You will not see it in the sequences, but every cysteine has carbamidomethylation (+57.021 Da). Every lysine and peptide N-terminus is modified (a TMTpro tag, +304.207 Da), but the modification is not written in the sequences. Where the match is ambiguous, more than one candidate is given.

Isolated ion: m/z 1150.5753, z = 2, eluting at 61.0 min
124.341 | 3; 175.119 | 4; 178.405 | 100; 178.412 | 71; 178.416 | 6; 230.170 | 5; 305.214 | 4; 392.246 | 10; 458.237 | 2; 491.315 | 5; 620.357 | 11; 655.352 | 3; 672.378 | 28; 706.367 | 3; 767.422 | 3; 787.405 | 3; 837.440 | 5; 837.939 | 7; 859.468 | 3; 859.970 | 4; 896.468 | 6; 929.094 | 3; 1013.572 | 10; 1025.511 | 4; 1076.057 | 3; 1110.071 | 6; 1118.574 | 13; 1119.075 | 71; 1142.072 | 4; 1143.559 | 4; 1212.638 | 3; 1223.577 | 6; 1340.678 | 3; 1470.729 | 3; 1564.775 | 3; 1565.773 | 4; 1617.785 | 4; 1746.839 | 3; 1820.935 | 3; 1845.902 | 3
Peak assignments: y1+ 175.119, y6+ 672.378, y7+ 787.405, y9+ 1013.572, b1+ 392.246, b2+ 491.315, b3+ 620.357, b4+ 767.422, b5+ 896.468, b6+ 1025.511, y6-NH3+ 655.352, y12-CH4SO+ 1340.678, b8-CH4SO+ 1223.577, b11-CH4SO+ 1564.775, p-CH4SO++ 1118.574, whole tag 305.214, b11-CH4SO+ isotope 1565.773
Call: SVEFEEM[Oxidation]DILDQGALQR
Reliability: very high
Modified residues: oxidation on M7 | Molecular formula: C92[13C]7H159N23[15N]2O35S | Theoretical neutral mass: 2299.1327 Da | Precursor mass error: +1.5 ppm | Bond coverage: 10 of 16 | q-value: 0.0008 | Neutral mass: 2299.136 Da | Order not fixed by the main ion series: M7-D8, Q12-Q16

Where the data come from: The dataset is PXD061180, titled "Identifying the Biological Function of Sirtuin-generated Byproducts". The sample is from Homo sapiens. Experimental condition: strain: HCT116; material: cell lysate; extract: soluble fraction after 48-58 °C heat gradient; multiplexed treatments: water control, O-acetyl-ADP-ribose, ADP-ribose, nicotinamide, NAD, AMP (1 mM each). Cleaved with trypsin. Tandem mass spectra were obtained on Orbitrap Fusion Lumos by means of HCD fragmentation.